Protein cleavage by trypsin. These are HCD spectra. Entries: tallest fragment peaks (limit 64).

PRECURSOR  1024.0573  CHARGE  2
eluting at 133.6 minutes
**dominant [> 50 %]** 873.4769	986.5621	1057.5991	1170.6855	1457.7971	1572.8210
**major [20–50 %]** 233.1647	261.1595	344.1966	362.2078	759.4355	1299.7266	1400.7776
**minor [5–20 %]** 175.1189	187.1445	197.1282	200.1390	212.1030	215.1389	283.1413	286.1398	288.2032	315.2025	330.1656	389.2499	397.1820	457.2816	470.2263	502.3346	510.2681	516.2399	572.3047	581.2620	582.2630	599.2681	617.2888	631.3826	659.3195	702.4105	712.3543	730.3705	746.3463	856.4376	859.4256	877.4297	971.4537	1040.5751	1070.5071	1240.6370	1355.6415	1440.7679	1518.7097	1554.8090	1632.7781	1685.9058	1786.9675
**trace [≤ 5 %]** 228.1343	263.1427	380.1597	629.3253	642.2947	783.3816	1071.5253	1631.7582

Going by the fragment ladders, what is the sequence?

Precursor m/z = 1024.0573, charge = 2+, neutral mass = 2046.100 Da.

The y ladder begins at 19.018 (water plus a proton) and is read from the C-terminus:
y1 175.1189: +156.1011 = R
y2 288.2032: +113.0843 = L/I
y3 389.2499: +101.0467 = T
y4 502.3346: +113.0847 = L/I
y5 631.3826: +129.0480 = E
y6 702.4105: +71.0279 = A
y7 759.4355: +57.0250 = G
y8 873.4769: +114.0414 = N
y9 986.5621: +113.0852 = L/I
y10 1057.5991: +71.0370 = A
y11 1170.6855: +113.0864 = L/I
y12 1299.7266: +129.0411 = E
y13 1400.7776: +101.0510 = T
y14 1457.7971: +57.0195 = G
y15 1572.8210: +115.0239 = D
y16 1685.9058: +113.0848 = L/I
y17 1786.9675: +101.0617 = T
End of the y ladder to MH+: 260.14 = a gap that could be F + L/I

Stepping through the b ions from the N-terminus, beginning from a proton (1.007):
b2 261.1595: +260.1522 = a gap that could be F + L/I
b3 362.2078: +101.0483 = T
b? 877.4297: +515.2219 = an unread stretch

That gives <260.1522>TLDGTELALNGAELTLR; these steps do not settle the rest. Read L as L or I.

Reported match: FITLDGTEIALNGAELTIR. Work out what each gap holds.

FI accounts for the 260.1522 gap (calc. 260.152).
Peptide mass: 2046.100 Da (calculated).

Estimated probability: 0.99
Labelled peaks: 175.1189: y(1), 187.1445: internal IT-CO, 197.1282: internal IT-H2O, 200.1390: internal LN-CO, 215.1389: internal IT, 228.1343: internal LN, 233.1647: a(2), 261.1595: b(2), 286.1398: internal LDG, 288.2032: y(2), 330.1656: internal TLD, 344.1966: b(3)-H2O, 362.2078: b(3), 389.2499: y(3), 457.2816: b(4)-H2O, 502.3346: y(4), 572.3047: b(5)-H2O, 629.3253: b(6)-H2O, 631.3826: y(5), 702.4105: y(6), 730.3705: b(7)-H2O, 759.4355: y(7), 859.4256: b(8)-H2O, 873.4769: y(8), 877.4297: b(8), 986.5621: y(9), 1040.5751: y(10)-NH3, 1057.5991: y(10), 1170.6855: y(11), 1299.7266: y(12), 1400.7776: y(13), 1440.7679: y(14)-NH3, 1457.7971: y(14), 1554.8090: y(15)-H2O, 1572.8210: y(15), 1685.9058: y(16), 1786.9675: y(17)